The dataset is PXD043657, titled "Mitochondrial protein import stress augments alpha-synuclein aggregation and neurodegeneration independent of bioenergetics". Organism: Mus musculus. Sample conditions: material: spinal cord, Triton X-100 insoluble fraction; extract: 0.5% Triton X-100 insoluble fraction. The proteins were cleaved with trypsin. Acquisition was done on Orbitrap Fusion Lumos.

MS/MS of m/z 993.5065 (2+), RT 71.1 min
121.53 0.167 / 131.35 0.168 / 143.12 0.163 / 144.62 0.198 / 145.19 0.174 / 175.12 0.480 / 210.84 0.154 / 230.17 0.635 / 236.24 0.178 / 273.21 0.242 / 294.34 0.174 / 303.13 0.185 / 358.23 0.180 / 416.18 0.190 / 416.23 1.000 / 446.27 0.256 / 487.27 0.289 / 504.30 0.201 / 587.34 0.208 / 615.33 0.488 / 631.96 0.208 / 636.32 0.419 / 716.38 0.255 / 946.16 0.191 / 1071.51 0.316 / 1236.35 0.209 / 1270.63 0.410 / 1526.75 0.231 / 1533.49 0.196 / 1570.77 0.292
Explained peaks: 175.12 (y1) | 230.17 (whole tag) | 273.21 (a1) | 416.18 (int(DAQT)) | 416.23 (b2) | 446.27 (y4) | 487.27 (b3) | 587.34 (a4) | 615.33 (b4) | 716.38 (b5) | 1071.51 (b8) | 1270.63 (y12) | 1570.77 (y15)
Proposed peptide: (+229.16)-ADAQTPEEVGPSEASLR
Estimated probability: 0.90
Mods: a TMT 6/10/11-plex tag on the N-terminus | Molecular formula: C80[13C]4H137N22[15N]O32 | Monoisotopic mass: 1984.9905 Da | Error: +4.0 ppm | Backbone bonds with an ion: 7 of 16 | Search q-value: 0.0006 | From protein: Vacuolar ATPase assembly protein VMA22 (Vma22, Q8VE99) | Taxon: Mus musculus | Residues the ladder does not order: A1-D2, P6-E8, V9-E13, A14-L16